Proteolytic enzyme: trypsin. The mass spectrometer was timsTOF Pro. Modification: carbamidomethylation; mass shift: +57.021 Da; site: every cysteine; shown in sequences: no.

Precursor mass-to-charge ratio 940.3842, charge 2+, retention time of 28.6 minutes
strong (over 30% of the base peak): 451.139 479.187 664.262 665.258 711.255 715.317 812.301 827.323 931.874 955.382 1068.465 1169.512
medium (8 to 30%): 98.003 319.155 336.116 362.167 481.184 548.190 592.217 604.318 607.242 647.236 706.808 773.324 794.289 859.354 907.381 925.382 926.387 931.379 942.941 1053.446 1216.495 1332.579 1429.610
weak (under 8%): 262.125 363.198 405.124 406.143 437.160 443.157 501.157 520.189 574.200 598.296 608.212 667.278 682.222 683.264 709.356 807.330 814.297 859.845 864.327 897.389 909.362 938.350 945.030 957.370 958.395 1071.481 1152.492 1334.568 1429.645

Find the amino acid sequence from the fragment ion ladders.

The neutral mass calculated from the precursor m/z 940.3842 and charge 2+ is 1878.754 Da.

The y ions, taken from the C-terminus, build up from water plus a proton (19.018):
y 319.155: +300.137 = a gap that may be H + Y, or N + W (this step gives no order)
y 479.187: +160.032 = C(+57.02)
y 607.242: +128.055 = Q
y 664.262: +57.020 = G
y 827.323: +163.061 = Y
y 955.382: +128.059 = Q
y 1068.465: +113.083 = L/I
y 1169.512: +101.047 = T
y 1332.579: +163.067 = Y
y 1429.645: +97.066 = P
What remains between the final y ion and the whole peptide (MH+)? 450.12 = an unresolved gap

b ladder, read from the N-terminal end, beginning with a proton (1.007):
b 336.116: +335.109 = an unresolved gap
b 451.139: +115.023 = D
b 548.190: +97.051 = P
b 711.255: +163.065 = Y
b 812.301: +101.046 = T
b 925.382: +113.081 = L/I
b 1053.446: +128.064 = Q
b 1216.495: +163.049 = Y

From these steps alone: [gap 335.109]DPYTLQYGQC[gap 300.137]. Each L may be isoleucine.

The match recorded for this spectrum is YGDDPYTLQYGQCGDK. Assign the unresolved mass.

335.109 = YGD (calculated 335.112)
300.137 = GDK (calculated 300.143)
Whole peptide: calculated 1878.773 Da, measured 1878.754.

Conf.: 99%
Peak labels: 319.16 is y3, 336.12 is b3, 362.17 is int(PYT), 451.14 is b4, 479.19 is y4, 548.19 is b5, 607.24 is y5, 647.24 is y6-NH3, 664.26 is y6, 683.26 is a6, 706.81 is y12-NH3^2, 711.26 is b6, 715.32 is y12^2, 794.29 is b7-H2O, 812.30 is b7, 827.32 is y7, 897.39 is a8, 907.38 is b8-H2O, 925.38 is b8, 931.38 is prec-H2O^2, 931.87 is prec-NH3^2, 938.35 is y8-NH3, 955.38 is y8, 1053.45 is b9, 1068.47 is y9, 1152.49 is y10-NH3, 1169.51 is y10, 1216.50 is b10, 1332.58 is y11, 1429.65 is y12